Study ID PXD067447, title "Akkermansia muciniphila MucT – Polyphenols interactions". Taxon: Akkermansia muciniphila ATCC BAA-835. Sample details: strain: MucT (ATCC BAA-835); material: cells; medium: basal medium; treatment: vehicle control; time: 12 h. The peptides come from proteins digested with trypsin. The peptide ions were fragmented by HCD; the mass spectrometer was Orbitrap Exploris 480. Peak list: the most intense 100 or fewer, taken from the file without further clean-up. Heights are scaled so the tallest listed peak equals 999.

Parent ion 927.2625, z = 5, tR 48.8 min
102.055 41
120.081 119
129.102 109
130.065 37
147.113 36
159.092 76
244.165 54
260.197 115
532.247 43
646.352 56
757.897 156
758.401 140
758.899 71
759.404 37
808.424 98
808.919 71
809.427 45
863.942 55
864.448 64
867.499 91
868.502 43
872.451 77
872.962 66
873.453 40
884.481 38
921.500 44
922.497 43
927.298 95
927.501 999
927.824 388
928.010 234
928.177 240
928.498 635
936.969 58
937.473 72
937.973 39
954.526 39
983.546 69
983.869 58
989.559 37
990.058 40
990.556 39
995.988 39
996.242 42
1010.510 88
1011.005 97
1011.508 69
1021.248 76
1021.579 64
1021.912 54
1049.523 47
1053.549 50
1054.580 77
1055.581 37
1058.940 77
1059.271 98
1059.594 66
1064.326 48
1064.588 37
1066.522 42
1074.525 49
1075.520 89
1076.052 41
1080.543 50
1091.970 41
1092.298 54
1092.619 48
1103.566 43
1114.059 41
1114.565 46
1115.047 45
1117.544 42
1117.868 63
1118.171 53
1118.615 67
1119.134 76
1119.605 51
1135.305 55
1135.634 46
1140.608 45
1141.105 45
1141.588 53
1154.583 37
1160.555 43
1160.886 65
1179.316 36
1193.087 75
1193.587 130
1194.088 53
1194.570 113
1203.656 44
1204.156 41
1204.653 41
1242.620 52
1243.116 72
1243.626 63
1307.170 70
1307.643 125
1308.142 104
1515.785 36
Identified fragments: y1+ 147.113 | y2+ 260.197 | y8+ 989.559 | y13++ 757.897 | y14++ 808.424 | y15++ 872.451 | y16++ 936.969 | y17++ 1010.510 | b8+ 867.499 | b19++ 1114.059 | b21++ 1193.087 | b22++ 1242.620 | y1-H2O+ 129.102 | y15-NH3++ 863.942 | y18-NH3++ 1066.522 | y21-H2O++ 1194.570 | a1+ 102.055 | Imm-F 120.081 | Imm-W 159.092 | y13++ M+1 758.401 | y13++ M+2 758.899 | y13++ M+3 759.404 | y14++ M+1 808.919 | y14++ M+2 809.427 | y15-NH3++ M+1 864.448 | b8+ M+1 868.502 | y16++ M+1 937.473 | y16++ M+2 937.973 | y8+ M+1 990.556 | y17++ M+1 1011.005 | y17++ M+2 1011.508 | b19++ M+1 1114.565 | b21++ M+1 1193.587 | b21++ M+2 1194.088 | b22++ M+1 1243.116 | b22++ M+2 1243.626
Top hit: EIGRQIGLWTEEDSPDRLMTGVEFEQTPDAELLDRVMDLK - 0.90
Elemental formula: C200H319N53O69S2
Calculated monoisotopic mass: 4631.2524 Da
Intensity explained: 31%
Bonds covered: 12 of 39
Protein: P-type Ca(2+) transporter (Amuc_0218, B2UMB2)
Location: 564-603
Protein's organism: Akkermansia muciniphila
Measured neutral mass: 4631.276 Da
Order not shown by the fragments: E1-L8, W9-M19, T20-G21, P28-L32, L33-D38